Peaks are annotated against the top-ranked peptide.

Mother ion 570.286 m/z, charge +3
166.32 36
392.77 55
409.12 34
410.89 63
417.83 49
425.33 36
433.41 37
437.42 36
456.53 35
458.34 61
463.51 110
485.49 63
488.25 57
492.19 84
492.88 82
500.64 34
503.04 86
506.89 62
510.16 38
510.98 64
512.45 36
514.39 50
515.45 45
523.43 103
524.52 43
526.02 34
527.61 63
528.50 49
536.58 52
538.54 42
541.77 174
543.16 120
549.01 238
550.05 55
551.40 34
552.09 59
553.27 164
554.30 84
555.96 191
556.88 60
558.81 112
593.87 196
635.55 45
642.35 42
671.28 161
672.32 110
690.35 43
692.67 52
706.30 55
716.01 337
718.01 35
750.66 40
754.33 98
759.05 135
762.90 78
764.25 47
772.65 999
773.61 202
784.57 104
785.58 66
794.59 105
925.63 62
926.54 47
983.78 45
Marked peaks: 166.32 y1; 463.51 y7²⁺; 523.43 y4; 524.52 y4 13C; 593.87 b10²⁺; 671.28 b6; 716.01 b12²⁺; 754.33 y12²⁺; 772.65 b13²⁺; 784.57 b7; 785.58 b7 13C; 794.59 y6; 925.63 y7
Proposed sequence: MAPEEIIMDRPFLF
ID confidence: near certain
Modifications: none | Formula: C79H121N17O21S2 | Calculated mass: 1707.8364 Da | Share of listed intensity explained: 40% | Cleavages seen: 7 of 13 | Source protein: Plasminogen activator inhibitor 1 (SERPINE1, P05121) | Location: 370-383 | Species: Homo sapiens | Peptide ends: one end was not made by the enzyme | Residues the ladder does not order: M1-A2, P3-I6, D9-R10, P11-F12

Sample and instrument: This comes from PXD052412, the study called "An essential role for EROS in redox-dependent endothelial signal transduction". Biological source: Homo sapiens. Conditions of this sample: strain: HUVEC; material: cells. For digestion, trypsin was used. The fragmentation method was CID, and the measurements were made on LTQ Orbitrap Elite. Fragments were measured at unit resolution, so match them within 0.5 m/z.